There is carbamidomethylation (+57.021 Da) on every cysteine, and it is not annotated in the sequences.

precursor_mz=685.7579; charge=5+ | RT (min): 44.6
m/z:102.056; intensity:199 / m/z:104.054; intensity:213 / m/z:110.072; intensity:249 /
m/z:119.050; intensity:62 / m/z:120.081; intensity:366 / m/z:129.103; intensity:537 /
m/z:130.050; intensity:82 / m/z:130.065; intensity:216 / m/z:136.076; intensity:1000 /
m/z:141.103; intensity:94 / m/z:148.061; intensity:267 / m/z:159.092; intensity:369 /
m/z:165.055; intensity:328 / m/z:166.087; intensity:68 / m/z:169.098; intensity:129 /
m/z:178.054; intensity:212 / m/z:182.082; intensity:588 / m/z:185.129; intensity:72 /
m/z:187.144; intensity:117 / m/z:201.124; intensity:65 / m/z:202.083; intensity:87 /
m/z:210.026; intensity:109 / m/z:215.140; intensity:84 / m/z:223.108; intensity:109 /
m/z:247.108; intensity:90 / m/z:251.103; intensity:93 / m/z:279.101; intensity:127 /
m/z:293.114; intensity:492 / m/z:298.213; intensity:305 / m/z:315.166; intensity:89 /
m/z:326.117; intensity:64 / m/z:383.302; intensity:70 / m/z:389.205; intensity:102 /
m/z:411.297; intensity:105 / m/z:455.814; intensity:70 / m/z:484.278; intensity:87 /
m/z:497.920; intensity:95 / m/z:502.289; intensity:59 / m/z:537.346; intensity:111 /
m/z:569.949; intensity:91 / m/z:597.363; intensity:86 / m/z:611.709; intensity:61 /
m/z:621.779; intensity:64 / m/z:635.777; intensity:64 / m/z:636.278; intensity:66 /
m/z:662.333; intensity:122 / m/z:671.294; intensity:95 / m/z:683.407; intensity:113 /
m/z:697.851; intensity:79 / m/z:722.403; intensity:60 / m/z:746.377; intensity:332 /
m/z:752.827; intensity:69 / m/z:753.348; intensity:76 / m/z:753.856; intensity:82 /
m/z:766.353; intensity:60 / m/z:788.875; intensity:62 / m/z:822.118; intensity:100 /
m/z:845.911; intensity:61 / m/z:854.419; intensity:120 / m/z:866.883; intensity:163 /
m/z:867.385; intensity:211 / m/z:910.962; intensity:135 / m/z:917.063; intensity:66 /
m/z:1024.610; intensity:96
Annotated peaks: 662.333 y11++ | 697.851 y12++ +A | 746.377 y13++ +P | 497.920 y13+++ | 854.419 b16++ | 569.949 b16+++ | 910.962 b17++ +L | 845.911 b16-NH3++ | 484.278 int EQLI | 102.056 E immonium | 110.072 H immonium | 136.076 Y immonium
Candidate: KTLEAAVHGVERDADDLLPAYSGDKEQLIRD - toss-up, 60%

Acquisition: The sample was sourced from Macrostomum lignano. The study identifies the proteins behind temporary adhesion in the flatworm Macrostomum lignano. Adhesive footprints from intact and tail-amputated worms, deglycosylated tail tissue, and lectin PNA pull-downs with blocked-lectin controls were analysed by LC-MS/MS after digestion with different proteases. Recorded for this sample: strain: DV1; material: tail tissue; extract: deglycosylated. Protein digestion was performed with Lys-N. Fragmentation by HCD; spectra measured on Q Exactive.